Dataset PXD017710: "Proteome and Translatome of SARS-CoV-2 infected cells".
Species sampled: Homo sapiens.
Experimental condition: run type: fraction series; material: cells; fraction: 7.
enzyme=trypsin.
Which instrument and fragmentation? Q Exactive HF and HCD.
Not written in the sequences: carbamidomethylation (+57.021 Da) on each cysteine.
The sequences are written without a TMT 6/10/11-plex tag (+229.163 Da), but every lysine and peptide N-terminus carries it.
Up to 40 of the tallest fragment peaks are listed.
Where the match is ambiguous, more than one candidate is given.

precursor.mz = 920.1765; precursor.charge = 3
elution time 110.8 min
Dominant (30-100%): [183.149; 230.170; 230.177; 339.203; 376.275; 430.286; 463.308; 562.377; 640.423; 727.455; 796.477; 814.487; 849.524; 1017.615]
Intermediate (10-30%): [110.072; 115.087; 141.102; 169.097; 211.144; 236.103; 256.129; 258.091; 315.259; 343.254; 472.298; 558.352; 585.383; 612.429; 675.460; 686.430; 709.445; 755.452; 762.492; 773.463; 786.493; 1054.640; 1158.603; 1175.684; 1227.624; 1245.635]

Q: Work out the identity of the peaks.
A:
ion	m/z
y1+ +K	376.275
y2+ +S	463.308
y3+ +V	562.377
y4+ +L	675.460
y5+ +S	762.492
y6+ +S	849.524
y8+ +PA	1017.615
y10+ +GT	1175.684
b1+ +I	343.254
b2+ +S	430.286
b4+ +PL	640.423
b5+ +S	727.455
b6+ +S	814.487
b9+ +PCS	1158.603
b10+ +S	1245.635
b5-H2O+	709.445
b6-H2O+	796.477
b10-H2O+	1227.624
a1+	315.259
a4+	612.429
a6+	786.493
internal-PA-CO	141.102
internal-PA	169.097
internal-PL-CO	183.149
internal-PL	211.144
internal-GTP	256.129
internal-PC	258.091
internal-PLQ	339.203
cleaved tag	230.170

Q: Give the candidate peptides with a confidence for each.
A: ISPLSSPCSSPLQGTPASSLVSK
Match confidence: near certain, 99%

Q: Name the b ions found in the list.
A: b1, b2, b4, b5, b6, b9 and b10.

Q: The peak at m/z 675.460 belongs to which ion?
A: The ion y4+ gives the peak at m/z 675.460; it corresponds to the last 4 residues (LVSK), charge 1+.

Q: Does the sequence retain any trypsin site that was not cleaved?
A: Zero.

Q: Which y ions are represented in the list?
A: y1, y2, y3, y4, y5, y6, y8 and y10.